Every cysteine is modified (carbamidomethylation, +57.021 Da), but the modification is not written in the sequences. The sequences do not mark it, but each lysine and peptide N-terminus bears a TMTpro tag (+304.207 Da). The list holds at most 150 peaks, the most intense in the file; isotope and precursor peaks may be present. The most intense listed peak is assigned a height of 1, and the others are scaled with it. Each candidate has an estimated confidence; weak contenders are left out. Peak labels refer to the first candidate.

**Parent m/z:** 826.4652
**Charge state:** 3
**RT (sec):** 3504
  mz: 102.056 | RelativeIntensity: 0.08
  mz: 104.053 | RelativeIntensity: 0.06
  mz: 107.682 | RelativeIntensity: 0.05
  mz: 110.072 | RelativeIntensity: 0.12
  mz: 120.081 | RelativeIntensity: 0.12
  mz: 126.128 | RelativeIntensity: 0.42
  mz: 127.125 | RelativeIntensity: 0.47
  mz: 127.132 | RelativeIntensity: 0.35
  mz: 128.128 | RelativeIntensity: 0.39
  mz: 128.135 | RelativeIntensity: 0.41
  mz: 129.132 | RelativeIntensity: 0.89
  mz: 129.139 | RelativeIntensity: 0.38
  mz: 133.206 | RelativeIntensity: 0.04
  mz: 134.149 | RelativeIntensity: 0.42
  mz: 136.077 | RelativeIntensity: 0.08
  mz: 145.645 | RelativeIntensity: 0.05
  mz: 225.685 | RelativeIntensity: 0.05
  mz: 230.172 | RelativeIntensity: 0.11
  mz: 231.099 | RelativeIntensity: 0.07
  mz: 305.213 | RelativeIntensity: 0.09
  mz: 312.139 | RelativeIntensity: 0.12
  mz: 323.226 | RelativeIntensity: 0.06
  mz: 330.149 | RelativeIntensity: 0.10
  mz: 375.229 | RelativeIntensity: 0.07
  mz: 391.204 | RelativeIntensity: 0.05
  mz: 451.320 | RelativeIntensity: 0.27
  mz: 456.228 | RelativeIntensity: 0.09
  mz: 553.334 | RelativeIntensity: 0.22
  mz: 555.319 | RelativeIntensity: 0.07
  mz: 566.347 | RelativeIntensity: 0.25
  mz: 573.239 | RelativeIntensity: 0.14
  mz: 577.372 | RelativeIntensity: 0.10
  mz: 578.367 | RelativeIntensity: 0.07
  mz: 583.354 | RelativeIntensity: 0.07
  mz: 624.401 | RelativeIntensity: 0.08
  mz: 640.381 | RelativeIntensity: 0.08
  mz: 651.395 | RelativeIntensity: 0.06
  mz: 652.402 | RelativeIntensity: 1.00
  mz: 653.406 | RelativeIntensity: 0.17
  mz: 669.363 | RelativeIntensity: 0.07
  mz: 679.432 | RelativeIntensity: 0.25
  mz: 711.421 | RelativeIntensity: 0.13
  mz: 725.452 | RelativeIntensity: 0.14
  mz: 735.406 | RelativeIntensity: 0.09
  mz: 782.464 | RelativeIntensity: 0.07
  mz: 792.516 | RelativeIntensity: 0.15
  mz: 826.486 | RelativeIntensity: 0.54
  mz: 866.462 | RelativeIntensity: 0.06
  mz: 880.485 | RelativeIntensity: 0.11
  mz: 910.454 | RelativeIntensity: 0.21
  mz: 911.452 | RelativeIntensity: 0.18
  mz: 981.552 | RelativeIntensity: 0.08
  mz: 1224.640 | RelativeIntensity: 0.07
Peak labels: 451.320 [y1] | 566.347 [y2] | 679.432 [y3] | 792.516 [y4] | 553.334 [b2] | 652.402 [b3] | 880.485 [b5] | 981.552 [b6] | 1224.640 [b8] | 624.401 [a3] | 231.099 [internal-TE] | 312.139 [internal-PMT-H2O] | 330.149 [internal-PMT] | 573.239 [internal-PMTEN] | 102.056 [imm E] | 104.053 [imm M] | 120.081 [imm F] | 136.077 [imm Y] | 305.213 [whole tag] | 126.128 [tag reporter] | 127.125 [tag reporter] | 127.132 [tag reporter] | 128.128 [tag reporter] | 128.135 [tag reporter] | 129.132 [tag reporter] | 129.139 [tag reporter] | 134.149 [tag reporter] | 653.406 [b3 isotope]
Possible identities:
1. TFVPMTENIYNAIIDK | 99%
Mods: only the fixed ones
Chemical formula: C101[13C]14H183N21[15N]4O32S
Calculated monoisotopic mass: 2476.3533 Da
Mass error: +8.3 ppm
Intensity explained: 73%
Bond coverage: 9 of 15
Protein match: Long-chain fatty acid transport protein 2 (Slc27a2, O35488)
Protein positions: 601-616
Residues the ladder does not order: T1-F2, P4-M5, E7-N8, I9-A12

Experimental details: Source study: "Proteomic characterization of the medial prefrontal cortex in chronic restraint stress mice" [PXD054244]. Sample: Mus musculus. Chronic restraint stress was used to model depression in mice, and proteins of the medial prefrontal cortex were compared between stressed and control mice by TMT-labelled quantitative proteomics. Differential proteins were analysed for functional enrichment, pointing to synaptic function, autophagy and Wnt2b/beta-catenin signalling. Sample conditions: material: medial prefrontal cortex. Digested with trypsin. Mass spectrometer: Orbitrap Fusion Lumos.